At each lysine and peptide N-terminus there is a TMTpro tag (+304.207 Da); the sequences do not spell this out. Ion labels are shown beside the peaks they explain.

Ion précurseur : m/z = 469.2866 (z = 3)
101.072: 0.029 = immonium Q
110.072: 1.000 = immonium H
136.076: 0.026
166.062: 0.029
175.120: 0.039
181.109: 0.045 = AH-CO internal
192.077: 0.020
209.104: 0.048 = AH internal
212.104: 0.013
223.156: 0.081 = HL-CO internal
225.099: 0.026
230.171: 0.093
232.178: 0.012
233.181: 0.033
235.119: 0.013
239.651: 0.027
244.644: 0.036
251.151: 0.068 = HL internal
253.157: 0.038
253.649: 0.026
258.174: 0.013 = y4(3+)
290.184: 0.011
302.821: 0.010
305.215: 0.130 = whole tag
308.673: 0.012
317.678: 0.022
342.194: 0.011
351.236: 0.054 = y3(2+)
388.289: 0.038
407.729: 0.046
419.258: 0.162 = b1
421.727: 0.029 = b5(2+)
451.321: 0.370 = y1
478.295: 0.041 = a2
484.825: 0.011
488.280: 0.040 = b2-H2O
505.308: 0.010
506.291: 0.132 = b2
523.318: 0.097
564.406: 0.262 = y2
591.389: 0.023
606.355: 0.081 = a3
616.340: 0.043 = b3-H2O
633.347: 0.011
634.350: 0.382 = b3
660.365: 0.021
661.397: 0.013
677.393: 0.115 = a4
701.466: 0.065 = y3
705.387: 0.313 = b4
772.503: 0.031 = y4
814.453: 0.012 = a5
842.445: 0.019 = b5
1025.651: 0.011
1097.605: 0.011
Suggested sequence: NSQAHLK
Conf.: secure, 99%
Runners-up: none in contention
Modified residues: only the fixed ones
Elemental formula: C49[13C]14H106N14[15N]4O17
Calculated mass: 1404.8334 Da
Error: +3.2 ppm
Share of listed intensity explained: 82%
Bond coverage: 6 of 6
Neutral mass: 1404.838 Da
Order not fixed by the main ion series: none

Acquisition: The biological source of the sample is Mus musculus. Sample conditions: material: heart tissue; fraction: 40. Enzyme: trypsin. Run on Q Exactive HF, fragmented with HCD.